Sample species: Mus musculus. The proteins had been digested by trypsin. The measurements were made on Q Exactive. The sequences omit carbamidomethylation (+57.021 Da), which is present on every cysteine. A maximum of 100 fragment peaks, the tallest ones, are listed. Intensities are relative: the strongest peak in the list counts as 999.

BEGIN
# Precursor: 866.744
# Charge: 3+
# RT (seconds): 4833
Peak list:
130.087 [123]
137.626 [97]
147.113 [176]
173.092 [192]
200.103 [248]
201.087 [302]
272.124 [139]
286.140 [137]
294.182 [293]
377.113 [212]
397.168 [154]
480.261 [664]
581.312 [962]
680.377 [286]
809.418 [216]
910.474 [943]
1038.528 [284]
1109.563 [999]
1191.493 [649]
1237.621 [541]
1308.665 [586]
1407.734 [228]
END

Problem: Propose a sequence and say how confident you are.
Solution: AEAGNSATLSCEVAQAQTEVTWFK (confident, 99%)

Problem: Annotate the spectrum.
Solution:
y1-NH3 130.087
y1 147.113
a2 173.092
int(AQ) 200.103
b2 201.087
b3 272.124
y2 294.182
int(SCE) 377.113
y3 480.261
y4 581.312
y5 680.377
y6 809.418
y7 910.474
y8 1038.528
y9 1109.563
b12 1191.493
y10 1237.621
y11 1308.665
y12 1407.734